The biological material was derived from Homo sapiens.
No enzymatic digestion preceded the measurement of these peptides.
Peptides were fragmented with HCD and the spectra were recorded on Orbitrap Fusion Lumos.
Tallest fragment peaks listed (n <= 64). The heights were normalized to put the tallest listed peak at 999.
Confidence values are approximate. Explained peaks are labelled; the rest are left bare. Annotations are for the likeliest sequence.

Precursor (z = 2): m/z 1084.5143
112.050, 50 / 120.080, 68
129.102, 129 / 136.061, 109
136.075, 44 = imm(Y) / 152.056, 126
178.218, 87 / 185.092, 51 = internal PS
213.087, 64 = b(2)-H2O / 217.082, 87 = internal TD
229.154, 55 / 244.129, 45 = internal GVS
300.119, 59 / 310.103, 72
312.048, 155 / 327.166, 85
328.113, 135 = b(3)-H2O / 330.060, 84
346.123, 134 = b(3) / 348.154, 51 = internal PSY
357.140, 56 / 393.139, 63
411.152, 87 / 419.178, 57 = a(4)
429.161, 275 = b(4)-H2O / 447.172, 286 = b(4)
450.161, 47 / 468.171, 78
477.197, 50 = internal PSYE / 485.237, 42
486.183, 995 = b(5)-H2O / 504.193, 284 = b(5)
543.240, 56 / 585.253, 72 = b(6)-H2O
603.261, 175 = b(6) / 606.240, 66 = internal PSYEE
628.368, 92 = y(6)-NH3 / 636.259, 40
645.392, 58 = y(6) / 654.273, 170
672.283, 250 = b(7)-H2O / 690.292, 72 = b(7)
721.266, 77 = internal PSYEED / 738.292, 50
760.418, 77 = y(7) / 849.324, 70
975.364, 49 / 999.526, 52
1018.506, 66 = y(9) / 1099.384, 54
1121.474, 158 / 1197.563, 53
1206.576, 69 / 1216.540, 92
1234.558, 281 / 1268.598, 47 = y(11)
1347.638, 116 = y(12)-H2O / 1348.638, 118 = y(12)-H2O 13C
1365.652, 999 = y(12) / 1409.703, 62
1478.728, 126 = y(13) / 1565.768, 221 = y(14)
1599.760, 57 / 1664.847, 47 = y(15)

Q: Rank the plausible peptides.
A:
  [Acetyl]-STDTGVSLPSYEEDQGSKLI (confidence 0.99)

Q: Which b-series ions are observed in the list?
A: b3, b4, b5, b6 and b7.

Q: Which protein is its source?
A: HIG1 domain family member 1A, mitochondrial (HIGD1A, Q9Y241), residues 2 to 21.

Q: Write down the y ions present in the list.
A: y6, y7, y9, y11, y12, y13, y14 and y15.

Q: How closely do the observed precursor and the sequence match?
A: Calculated m/z: 1084.5157; error: -1.3 ppm.